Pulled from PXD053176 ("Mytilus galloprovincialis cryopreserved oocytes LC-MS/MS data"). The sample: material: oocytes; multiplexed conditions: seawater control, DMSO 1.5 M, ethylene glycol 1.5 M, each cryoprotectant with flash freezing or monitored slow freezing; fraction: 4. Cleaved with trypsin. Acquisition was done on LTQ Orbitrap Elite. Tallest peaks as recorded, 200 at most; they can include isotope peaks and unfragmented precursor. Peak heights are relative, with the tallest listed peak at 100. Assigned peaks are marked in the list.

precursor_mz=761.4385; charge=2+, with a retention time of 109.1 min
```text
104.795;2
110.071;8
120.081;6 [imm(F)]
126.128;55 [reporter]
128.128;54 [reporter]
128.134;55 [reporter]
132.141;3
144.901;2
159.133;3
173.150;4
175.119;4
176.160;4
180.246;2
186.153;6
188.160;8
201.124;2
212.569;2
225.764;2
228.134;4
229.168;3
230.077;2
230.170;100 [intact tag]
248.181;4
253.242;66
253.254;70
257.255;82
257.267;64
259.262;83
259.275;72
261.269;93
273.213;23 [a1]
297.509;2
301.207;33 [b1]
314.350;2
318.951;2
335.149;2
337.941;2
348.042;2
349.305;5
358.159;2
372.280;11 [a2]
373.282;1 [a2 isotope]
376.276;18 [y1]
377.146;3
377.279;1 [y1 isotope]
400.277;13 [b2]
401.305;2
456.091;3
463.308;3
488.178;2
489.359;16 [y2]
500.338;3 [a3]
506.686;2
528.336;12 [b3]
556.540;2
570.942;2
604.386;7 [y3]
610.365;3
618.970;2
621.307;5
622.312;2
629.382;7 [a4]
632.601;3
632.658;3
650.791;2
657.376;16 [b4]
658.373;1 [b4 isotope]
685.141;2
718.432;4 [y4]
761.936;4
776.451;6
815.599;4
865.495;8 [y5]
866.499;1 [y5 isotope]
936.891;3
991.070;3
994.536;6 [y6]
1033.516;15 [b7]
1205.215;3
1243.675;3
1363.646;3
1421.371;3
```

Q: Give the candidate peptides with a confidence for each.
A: [+229.1629]-AVQEFNDLK[+229.1629]
Certainty: 0.99

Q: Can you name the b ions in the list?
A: b1, b2, b3, b4 and b7.

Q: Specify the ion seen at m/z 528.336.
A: For m/z 528.336, the assignment is b3: the first 3 residues (AVQ), charge 1+.